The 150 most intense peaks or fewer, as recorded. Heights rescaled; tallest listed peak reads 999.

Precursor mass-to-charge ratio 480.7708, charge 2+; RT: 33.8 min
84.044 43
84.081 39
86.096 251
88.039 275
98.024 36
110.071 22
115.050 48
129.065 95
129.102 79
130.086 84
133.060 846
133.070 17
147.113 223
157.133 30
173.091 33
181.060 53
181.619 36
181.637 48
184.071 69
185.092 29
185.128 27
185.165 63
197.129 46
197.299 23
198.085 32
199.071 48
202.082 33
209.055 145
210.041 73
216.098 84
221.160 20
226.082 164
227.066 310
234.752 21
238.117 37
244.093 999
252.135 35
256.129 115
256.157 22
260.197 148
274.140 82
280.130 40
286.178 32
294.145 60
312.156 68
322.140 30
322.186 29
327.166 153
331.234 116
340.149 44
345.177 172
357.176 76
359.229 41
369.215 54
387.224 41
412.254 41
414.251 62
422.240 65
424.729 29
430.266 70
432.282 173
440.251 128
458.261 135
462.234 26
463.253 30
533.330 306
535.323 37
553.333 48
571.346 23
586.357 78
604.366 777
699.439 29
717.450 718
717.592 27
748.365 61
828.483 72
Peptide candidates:
#1 DQLATTAIK (confident)
Elemental formula: C41H73N11O15
Error: -1.8 ppm
Bonds covered: 7 of 8
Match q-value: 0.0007
Measured neutral mass: 959.527 Da
Stretches of unproven order: D1-Q2
Fragment matches:
244.093 b2
604.366 y6
717.450 y7
227.066 b2-NH3
533.330 y5
88.039 a1
86.096 Imm-L/I
147.113 y1
432.282 y4
345.177 internal-ATTA
226.082 b2-H2O
260.197 y2
331.234 y3
256.129 internal-ATT-H2O
130.086 y1-NH3
216.098 a2
274.140 internal-ATT
129.102 y1-H2O
586.357 y6-H2O
357.176 b3
828.483 y8-NH3
414.251 y8-H2O++
340.149 b3-NH3
84.044 Imm-Q-NH3
359.229 y7++
387.224 internal-LATT
84.081 Imm-K-NH3
173.091 internal-AT
286.178 internal-LAT
157.133 internal-LA-CO
699.439 y7-H2O
185.128 internal-LA

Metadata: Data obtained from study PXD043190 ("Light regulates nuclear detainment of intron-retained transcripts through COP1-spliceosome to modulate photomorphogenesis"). Sample: Arabidopsis thaliana. Peptides were produced with trypsin as the protease. Instrument: Orbitrap Fusion; fragmentation: HCD.